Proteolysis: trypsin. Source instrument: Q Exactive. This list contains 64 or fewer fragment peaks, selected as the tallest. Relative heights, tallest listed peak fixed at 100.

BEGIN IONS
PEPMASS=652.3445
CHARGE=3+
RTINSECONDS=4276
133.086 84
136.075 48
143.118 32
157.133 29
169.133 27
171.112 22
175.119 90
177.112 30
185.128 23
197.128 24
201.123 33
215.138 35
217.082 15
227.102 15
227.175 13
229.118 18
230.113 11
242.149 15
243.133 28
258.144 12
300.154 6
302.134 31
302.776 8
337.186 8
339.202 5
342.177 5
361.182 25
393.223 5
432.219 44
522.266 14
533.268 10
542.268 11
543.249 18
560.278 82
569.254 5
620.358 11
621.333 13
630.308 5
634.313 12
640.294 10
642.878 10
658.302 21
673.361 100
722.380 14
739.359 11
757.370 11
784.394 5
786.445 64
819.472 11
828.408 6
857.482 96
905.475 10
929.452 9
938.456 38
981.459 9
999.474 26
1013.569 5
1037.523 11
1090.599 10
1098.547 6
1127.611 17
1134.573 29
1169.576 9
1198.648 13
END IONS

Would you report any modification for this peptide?
The answer is no.

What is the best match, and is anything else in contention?
AASEEGLVAGGGVALIQAADR
Probability: 99%

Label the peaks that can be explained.
673.361,y6+
857.482,y8+
175.119,y1+
560.278,y5+
786.445,y7+
432.219,y4+
143.118,int GL-CO
157.133,int AL-CO
999.474,b12+
361.182,y3+
185.128,int AL
171.112,int GL
658.302,b7+
543.249,y5-NH3+
1127.611,y12+
217.082,int SE
242.149,int IQ
227.175,int LI
1198.648,y13+
757.370,b8+
230.113,b3+
739.359,b8-H2O+
542.268,y5-H2O+
640.294,b7-H2O+
1169.576,b14+
981.459,b12-H2O+
337.186,y6++
828.408,b9+
1098.547,b13+
300.154,int EGL
630.308,a7+
1013.569,y10+

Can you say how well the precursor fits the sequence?
Theoretical m/z 652.3446; mass error -0.2 ppm.

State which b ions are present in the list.
b3, b7, b8, b9, b12, b13 and b14.

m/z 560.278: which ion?
The m/z 560.278 peak is y5+, meaning the last 5 residues (QAADR), charge 1+.

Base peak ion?
At m/z 673.361: y6+, corresponding to the last 6 residues (IQAADR), charge 1+.